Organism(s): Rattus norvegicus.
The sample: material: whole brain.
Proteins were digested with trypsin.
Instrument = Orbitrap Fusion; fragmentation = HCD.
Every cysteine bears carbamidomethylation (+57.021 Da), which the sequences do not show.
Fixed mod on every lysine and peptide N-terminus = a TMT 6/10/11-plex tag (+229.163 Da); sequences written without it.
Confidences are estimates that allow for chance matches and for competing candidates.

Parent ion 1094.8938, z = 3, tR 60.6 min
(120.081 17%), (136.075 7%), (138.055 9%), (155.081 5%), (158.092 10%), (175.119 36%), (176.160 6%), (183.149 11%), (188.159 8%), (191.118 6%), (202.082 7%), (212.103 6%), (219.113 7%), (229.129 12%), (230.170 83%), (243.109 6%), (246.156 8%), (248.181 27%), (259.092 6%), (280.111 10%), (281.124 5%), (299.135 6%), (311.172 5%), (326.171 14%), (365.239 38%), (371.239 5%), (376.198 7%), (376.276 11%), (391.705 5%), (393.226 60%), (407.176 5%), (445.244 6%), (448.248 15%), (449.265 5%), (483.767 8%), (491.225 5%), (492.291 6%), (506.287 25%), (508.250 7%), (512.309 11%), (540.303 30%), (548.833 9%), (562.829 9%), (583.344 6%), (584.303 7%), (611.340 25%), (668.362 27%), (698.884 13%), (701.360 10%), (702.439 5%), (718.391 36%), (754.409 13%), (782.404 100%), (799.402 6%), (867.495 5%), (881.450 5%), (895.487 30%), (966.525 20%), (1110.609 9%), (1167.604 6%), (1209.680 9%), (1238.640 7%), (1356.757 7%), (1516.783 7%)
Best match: YFAGNLASGGAAGATSLCFVYPLDFARTR
Confidence: 0.90
Molecular formula: C146[13C]4H225N38[15N]O42S
Calculated monoisotopic mass: 3281.6495 Da
Precursor error: +3.1 ppm
Identified fragments: y1 +R = 175.119; b2 +YF = 540.303; b3 +A = 611.340; b4 +G = 668.362; b5 +N = 782.404; b6 +L = 895.487; b7 +A = 966.525; b10 +SGG = 1167.604; b11 +A = 1238.640; y1-NH3 = 158.092; a1 = 365.239; a2 = 512.309; a3 = 583.344; a5 = 754.409; a6 = 867.495; int FA-CO = 191.118; int SGG = 202.082; int FA = 219.113; int AGN = 243.109; int PLD = 326.171; int CFV = 407.176; immonium F = 120.081; immonium Y = 136.075; tag ion = 230.170